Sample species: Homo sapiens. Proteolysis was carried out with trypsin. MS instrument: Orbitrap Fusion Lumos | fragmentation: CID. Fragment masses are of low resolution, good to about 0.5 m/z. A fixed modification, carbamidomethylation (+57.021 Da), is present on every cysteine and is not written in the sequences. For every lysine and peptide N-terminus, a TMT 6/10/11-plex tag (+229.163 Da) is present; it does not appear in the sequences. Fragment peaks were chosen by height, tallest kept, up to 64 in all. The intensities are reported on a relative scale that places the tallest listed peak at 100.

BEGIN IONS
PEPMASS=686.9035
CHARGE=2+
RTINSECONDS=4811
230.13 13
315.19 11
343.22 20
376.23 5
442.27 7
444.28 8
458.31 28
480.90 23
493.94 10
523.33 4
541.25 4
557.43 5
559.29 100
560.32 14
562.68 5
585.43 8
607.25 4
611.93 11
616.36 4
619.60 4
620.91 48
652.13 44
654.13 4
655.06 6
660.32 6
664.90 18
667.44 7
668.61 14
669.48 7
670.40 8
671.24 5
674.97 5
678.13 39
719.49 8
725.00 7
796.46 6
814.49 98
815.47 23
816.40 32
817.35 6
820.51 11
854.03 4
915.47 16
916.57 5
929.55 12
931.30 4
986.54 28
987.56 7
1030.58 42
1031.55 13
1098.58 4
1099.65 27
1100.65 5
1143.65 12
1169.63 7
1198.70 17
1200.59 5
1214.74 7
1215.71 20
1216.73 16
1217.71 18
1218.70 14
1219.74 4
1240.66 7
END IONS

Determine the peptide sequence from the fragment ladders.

With a charge of 2+, the precursor at m/z 686.9035 amounts to 1371.792 Da as a neutral molecule.

Take water plus a proton (19.018) as the start and read the y series from the C-terminus:
y 458.31: +439.29 = a gap, left open
y 557.43: +99.12 = V
y 814.49: +257.06 = a gap consistent with A + W, or C(+57.02) + P, or E + Q, or R + T
y 929.55: +115.06 = D
y 1030.58: +101.03 = T
Interval from the last y ion to the full peptide (MH+): 342.22 = L/I with the terminal +229.16

b-ion series, N-terminus onward, starting at 1.007 (a proton):
b1 343.22: +342.21 = L/I with the terminal +229.16
b2 444.28: +101.06 = T
b3 559.29: +115.01 = D
b5 816.40: +257.11 = a gap consistent with A + W, or C(+57.02) + P, or E + Q, or R + T
b6 915.47: +99.07 = V
b7 986.54: +71.07 = A
b8 1099.65: +113.11 = L/I
b9 1198.70: +99.05 = V
Subtracting water and the last b ion from MH+: 156.09 = R

These steps get as far as LTD(257.11 Da)VALVR, leaving the gaps open. L stands for leucine or isoleucine, which have the same mass.

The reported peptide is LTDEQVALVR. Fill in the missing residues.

257.11: EQ, 257.101 by calculation
Its calculated mass is 1371.792 Da, and the precursor gives 1371.792.

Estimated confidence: confident, 99%
Assignments:
559.29: b3
814.49: y7
1030.58: y9
678.13: p-18(2+)
816.40: b5
986.54: b7
458.31: y4
1099.65: b8
815.47: y7 M+1
343.22: b1
1198.70: b9
915.47: b6
560.32: b3 M+1
1031.55: y9 M+1
929.55: y8
315.19: a1
444.28: b2
670.40: b4-18
667.44: y6-18
987.56: b7 M+1
817.35: b5 M+1
796.46: y7-18
660.32: a4
1100.65: b8 M+1
916.57: b6 M+1
557.43: y5
541.25: b3-18